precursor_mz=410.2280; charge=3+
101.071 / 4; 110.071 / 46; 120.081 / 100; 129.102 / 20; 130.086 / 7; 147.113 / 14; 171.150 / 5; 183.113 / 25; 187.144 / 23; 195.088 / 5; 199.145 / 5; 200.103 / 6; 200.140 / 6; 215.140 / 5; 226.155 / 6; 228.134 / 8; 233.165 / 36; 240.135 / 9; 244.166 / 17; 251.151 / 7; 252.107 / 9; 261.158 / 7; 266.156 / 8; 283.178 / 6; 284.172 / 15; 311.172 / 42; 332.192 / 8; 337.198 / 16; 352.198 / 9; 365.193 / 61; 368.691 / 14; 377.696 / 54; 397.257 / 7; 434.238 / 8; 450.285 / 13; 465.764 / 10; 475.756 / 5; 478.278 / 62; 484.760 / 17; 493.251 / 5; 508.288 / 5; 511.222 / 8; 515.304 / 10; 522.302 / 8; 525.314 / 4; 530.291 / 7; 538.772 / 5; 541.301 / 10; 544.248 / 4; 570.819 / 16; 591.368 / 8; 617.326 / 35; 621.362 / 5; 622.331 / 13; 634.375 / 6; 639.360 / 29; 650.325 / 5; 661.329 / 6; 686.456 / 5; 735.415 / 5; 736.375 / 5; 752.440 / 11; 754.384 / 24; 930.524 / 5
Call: FITIHSTANPK (confidence 99%)
Modified residues: none | Chemical formula: C56H89N15O16 | Calculated monoisotopic mass: 1227.6612 Da | Mass error: +0.8 ppm | Stretches of unproven order: T7-N9
Peak assignments:
mz,ion
147.113,y1 +K
244.166,y2 +P
530.291,y5 +TAN
617.326,y6 +S
754.384,y7 +H
377.696,y7++
434.238,y8++ +I
484.760,y9++ +T
541.301,y10++ +I
261.158,b2 +FI
493.251,b9++
129.102,y1-H2O
130.086,y1-NH3
226.155,y2-H2O
736.375,y7-H2O
368.691,y7-H2O++
475.756,y9-H2O++
233.165,a2
187.144,internal IT-CO
215.140,internal IT
251.151,internal IH
352.198,internal TIH
110.071,imm. H
120.081,imm. F
Probably mixed in: HGGIIINQLHK/3 at m/z 410.58, with b2 195.088, b3 252.107, y2 284.172, b4 365.193, y3 397.257, b5 478.278, y4 525.314, y5 639.360, y6 752.440

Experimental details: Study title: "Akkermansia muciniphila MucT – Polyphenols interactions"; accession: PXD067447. Origin (species): Akkermansia muciniphila ATCC BAA-835. Conditions of this sample: strain: MucT (ATCC BAA-835); material: cells; medium: basal medium; treatment: vehicle control; time: 12 h. Enzymatic digestion was performed using trypsin. Tandem mass spectra were obtained on Orbitrap Exploris 480 by means of HCD fragmentation.